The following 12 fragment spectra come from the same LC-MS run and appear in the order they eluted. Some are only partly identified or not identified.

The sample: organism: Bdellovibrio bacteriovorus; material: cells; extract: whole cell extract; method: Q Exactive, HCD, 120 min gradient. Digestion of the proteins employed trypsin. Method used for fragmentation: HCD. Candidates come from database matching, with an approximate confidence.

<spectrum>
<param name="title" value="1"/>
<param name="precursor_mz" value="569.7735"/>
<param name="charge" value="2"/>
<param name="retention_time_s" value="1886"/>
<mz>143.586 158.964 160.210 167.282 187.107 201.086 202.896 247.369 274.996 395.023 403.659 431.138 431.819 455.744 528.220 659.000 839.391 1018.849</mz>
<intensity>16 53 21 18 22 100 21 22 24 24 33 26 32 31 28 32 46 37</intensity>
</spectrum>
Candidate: no peptide assigned

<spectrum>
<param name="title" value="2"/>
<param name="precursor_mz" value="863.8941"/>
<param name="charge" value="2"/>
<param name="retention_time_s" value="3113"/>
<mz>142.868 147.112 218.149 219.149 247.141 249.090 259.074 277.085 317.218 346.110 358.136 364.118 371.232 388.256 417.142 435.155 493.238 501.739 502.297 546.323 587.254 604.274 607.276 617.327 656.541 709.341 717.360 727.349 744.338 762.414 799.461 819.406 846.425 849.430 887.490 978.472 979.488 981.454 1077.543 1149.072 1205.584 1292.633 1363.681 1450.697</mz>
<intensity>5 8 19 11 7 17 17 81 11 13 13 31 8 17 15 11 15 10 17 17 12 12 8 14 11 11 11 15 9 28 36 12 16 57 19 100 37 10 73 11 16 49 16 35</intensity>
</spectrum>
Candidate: unassigned

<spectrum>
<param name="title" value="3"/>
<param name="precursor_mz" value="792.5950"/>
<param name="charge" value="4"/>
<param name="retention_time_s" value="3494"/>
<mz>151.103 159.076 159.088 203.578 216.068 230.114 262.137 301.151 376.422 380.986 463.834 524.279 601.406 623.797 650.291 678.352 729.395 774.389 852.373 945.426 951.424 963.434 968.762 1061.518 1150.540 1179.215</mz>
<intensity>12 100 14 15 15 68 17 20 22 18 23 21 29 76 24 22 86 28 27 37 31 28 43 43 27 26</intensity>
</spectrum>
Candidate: no reliable match

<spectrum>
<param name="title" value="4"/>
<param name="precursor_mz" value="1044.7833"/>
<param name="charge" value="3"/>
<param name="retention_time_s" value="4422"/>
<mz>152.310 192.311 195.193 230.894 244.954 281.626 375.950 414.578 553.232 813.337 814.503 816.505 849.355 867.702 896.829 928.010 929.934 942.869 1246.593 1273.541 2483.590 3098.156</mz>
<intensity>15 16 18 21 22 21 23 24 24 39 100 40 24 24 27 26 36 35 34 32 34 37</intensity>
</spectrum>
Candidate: no peptide assigned

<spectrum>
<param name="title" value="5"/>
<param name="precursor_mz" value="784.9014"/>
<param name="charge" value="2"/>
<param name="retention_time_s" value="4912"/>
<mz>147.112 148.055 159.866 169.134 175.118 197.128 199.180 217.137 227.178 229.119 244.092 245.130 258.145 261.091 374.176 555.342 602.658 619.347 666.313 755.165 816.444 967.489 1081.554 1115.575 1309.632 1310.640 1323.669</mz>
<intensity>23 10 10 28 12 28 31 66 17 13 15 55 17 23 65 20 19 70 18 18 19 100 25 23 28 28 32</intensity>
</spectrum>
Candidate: unassigned

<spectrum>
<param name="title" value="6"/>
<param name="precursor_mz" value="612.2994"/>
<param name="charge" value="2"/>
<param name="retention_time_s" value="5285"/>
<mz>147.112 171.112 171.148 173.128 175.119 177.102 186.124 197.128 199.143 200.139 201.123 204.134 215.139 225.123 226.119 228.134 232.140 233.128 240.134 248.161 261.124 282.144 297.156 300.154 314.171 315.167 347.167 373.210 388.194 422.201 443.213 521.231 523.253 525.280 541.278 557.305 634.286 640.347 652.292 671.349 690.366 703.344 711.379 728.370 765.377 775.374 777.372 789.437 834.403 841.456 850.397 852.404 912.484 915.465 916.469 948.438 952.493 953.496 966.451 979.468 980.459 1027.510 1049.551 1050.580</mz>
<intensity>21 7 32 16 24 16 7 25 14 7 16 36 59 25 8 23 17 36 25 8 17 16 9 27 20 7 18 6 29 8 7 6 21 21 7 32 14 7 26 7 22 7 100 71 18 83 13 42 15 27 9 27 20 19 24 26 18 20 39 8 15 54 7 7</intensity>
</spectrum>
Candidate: unknown

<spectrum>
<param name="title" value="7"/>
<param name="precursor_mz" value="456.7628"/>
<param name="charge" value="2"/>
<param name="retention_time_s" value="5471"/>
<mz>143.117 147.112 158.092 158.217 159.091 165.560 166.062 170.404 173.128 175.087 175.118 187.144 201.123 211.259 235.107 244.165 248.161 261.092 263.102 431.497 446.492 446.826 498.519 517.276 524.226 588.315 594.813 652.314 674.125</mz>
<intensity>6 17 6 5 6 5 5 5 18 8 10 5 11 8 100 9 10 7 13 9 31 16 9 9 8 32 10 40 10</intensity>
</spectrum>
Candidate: no peptide assigned

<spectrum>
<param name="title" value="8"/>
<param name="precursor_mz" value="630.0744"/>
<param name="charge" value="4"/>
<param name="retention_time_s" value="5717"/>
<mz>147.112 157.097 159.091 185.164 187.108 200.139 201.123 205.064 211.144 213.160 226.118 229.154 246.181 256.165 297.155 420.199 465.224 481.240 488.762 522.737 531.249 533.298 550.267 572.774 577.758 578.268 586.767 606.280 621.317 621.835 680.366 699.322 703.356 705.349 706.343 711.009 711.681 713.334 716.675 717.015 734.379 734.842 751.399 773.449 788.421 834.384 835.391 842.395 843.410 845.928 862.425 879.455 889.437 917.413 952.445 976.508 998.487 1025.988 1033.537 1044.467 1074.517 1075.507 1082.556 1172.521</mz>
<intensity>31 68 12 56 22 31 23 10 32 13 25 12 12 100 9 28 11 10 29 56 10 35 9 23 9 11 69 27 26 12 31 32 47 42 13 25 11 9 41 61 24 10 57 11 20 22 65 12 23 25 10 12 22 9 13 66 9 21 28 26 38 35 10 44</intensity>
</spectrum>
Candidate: not identified

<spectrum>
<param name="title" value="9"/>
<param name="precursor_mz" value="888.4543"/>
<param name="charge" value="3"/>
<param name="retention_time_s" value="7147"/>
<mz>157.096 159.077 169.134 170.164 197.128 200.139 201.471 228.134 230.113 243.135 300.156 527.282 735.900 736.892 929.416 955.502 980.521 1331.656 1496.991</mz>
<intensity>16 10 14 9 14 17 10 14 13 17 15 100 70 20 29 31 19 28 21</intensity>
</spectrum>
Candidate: no confident match

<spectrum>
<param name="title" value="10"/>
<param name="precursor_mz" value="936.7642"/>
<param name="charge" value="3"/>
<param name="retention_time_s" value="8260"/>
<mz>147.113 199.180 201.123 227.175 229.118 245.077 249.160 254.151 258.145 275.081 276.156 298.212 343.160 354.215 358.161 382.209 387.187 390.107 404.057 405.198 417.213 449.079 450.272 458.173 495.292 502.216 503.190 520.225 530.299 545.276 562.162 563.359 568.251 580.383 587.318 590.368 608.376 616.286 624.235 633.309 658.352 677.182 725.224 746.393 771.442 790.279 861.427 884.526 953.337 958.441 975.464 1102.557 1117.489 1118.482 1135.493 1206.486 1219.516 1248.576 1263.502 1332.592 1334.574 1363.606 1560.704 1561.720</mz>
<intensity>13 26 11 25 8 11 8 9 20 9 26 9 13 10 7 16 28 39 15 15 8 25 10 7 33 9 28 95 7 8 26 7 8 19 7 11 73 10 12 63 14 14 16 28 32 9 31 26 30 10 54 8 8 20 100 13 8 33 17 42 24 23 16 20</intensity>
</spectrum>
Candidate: unknown

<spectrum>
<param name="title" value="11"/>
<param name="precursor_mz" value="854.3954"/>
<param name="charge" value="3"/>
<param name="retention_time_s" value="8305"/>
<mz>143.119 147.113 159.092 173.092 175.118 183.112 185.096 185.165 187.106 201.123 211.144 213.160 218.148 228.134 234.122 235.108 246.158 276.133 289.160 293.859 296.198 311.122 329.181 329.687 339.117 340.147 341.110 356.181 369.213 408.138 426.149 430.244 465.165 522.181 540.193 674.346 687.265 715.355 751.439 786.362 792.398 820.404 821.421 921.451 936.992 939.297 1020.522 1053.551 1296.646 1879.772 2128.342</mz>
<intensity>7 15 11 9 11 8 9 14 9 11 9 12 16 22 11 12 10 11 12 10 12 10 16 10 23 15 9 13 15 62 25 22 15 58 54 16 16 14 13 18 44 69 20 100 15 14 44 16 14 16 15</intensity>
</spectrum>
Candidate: no confident match

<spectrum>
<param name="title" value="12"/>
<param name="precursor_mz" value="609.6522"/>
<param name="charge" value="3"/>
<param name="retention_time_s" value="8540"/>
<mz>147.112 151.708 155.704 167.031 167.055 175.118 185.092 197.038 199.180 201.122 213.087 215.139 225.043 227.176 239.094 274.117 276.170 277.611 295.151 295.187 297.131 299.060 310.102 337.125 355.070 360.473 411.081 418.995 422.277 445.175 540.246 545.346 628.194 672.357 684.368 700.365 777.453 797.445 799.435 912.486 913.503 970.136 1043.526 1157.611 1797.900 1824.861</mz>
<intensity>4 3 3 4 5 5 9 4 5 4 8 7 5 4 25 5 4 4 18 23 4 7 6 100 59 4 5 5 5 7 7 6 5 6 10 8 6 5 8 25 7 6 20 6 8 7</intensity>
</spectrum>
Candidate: DPMTLIIMDIDFFKK
Est. probability: 99%
Runners-up: n/a
Matched intensity: 22%
Assigned peaks:
ion	m/z
y7	912.49
y8	1043.53
y5	684.37
a2	185.09
b2	213.09
y13-NH3 2+	799.44
b4	445.18
b5-H2O	540.25
y6	797.45
y3	422.28
y1	147.11